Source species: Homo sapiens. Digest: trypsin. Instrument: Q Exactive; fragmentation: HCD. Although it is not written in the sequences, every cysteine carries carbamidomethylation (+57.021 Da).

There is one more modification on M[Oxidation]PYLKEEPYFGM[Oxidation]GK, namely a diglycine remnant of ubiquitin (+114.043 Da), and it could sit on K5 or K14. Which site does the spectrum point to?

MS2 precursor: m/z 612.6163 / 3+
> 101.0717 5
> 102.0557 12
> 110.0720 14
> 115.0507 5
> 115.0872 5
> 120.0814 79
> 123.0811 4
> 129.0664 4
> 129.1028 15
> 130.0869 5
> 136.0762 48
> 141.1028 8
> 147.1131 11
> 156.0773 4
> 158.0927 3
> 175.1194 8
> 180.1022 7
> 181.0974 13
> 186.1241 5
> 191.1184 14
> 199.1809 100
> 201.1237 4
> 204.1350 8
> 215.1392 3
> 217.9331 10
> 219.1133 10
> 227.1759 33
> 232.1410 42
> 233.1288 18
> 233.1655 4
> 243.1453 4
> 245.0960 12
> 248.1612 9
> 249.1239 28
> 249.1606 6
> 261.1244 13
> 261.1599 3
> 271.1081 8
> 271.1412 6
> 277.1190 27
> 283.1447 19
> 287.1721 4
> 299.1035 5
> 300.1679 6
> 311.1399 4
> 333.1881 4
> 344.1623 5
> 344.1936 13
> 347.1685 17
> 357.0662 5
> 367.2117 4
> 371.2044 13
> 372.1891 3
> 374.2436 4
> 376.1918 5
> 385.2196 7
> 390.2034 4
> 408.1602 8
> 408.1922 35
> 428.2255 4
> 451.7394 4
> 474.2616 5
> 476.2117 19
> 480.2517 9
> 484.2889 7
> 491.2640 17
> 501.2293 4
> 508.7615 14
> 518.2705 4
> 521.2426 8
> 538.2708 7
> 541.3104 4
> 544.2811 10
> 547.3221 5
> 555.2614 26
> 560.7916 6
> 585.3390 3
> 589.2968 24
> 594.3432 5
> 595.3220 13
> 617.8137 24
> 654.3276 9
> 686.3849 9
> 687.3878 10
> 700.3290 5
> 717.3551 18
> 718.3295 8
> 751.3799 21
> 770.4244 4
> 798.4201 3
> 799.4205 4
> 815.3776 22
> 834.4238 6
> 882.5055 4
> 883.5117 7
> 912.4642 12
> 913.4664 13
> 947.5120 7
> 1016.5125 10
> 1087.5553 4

K5 is the site: M[Oxidation]PYLK[GG]EEPYFGM[Oxidation]GK. A fit to y(4) at 408.1922, y(5) at 555.2614 and y(7) at 815.3776 is obtained with K5 and not with K14.

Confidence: secure, 99%
Identified fragments: 147.1131 y(1) | 204.1350 y(2) | 408.1922 y(4) | 555.2614 y(5) | 718.3295 y(6) | 815.3776 y(7) | 245.0960 b(2) | 408.1602 b(3) | 521.2426 b(4) | 129.1028 y(1)-H2O | 130.0869 y(1)-NH3 | 186.1241 y(2)-H2O | 287.1721 y(3)-CH4SO | 344.1936 y(4)-CH4SO | 491.2640 y(5)-CH4SO | 654.3276 y(6)-CH4SO | 751.3799 y(7)-CH4SO | 181.0974 b(2)-CH4SO | 344.1623 b(3)-CH4SO | 501.2293 int. K[GG]EE | 102.0557 immonium E | 120.0814 immonium F | 136.0762 immonium Y